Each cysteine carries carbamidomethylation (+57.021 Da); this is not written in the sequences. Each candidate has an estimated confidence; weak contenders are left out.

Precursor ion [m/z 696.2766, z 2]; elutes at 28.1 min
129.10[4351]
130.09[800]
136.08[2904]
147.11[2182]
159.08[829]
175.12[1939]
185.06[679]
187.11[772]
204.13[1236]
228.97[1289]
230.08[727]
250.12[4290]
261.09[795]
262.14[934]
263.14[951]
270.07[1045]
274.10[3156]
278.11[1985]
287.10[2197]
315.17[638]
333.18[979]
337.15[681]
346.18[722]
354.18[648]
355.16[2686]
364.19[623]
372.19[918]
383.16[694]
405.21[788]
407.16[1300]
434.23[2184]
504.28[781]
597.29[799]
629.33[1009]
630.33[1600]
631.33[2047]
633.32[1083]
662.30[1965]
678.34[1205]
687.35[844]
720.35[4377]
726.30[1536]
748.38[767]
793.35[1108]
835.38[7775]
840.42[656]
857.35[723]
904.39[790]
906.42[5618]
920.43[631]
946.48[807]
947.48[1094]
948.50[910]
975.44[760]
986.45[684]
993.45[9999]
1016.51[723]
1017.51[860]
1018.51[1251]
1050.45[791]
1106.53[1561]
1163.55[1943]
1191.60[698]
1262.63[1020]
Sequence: NYEQMGPM[+15.9949]MM[+15.9949]K
Est. probability: 35%
Lower-ranked matches: NYEQMGPM[+15.9949]M[+15.9949]MK (prob. 35%); NYEQMGPMM[+15.9949]M[+15.9949]K (prob. 25%)
Same sequence; the site is what is uncertain.
Fragment annotation for the first candidate: y1-H2O+ = 129.10; a2+ = 250.12; immonium Y = 136.08; y1+ = 147.11; b2+ = 278.11; y6-CH4SO+ = 662.30; y6+ = 726.30; b3+ = 407.16; y7-CH4SO+ = 793.35; y1-NH3+ = 130.09; b2-NH3+ = 261.09; y9-CH4SO+ = 1050.45

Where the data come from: Sample conditions: organism: Metallosphaera javensis and Candidatus Micrarchaeota ARM-1; material: whole cells; treatment: co-culture with symbiont ARM-1. The digestion used trypsin. Spectra were acquired by HCD fragmentation; the instrument was Orbitrap Exploris 480.